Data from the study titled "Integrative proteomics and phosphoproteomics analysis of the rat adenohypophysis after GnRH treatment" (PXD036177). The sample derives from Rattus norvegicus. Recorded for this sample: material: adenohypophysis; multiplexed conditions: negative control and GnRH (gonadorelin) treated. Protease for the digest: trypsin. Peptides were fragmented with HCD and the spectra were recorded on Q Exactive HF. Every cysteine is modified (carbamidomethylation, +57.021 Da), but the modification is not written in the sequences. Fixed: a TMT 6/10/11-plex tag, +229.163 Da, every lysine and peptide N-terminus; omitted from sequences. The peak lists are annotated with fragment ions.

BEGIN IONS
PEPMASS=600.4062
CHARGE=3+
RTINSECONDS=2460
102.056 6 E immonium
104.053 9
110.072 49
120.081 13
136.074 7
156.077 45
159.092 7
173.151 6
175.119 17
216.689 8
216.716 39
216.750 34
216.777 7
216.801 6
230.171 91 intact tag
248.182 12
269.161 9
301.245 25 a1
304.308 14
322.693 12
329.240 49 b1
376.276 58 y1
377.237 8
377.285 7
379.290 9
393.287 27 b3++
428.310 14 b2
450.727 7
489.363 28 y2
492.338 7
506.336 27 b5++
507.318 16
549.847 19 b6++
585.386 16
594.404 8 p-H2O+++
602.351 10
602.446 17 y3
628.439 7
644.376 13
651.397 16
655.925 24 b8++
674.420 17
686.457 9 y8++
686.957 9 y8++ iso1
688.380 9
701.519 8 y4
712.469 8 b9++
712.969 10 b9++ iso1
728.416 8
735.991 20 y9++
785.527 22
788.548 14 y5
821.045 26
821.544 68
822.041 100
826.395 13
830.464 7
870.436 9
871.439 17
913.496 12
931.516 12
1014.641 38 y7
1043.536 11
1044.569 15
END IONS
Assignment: VVKPESVLIK
ID confidence: 99%
Modifications: only the fixed ones | Formula: C76[13C]12H154N15[15N]3O20 | Monoisotopic mass: 1798.1900 Da | Backbone bonds with an ion: 8 of 9 | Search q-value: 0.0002 | From protein: Symplekin scaffold protein (Sympk, A0A0G2K1E5) | Protein positions: 599-608 | Taxon: Rattus norvegicus | Observed mass: 1798.197 Da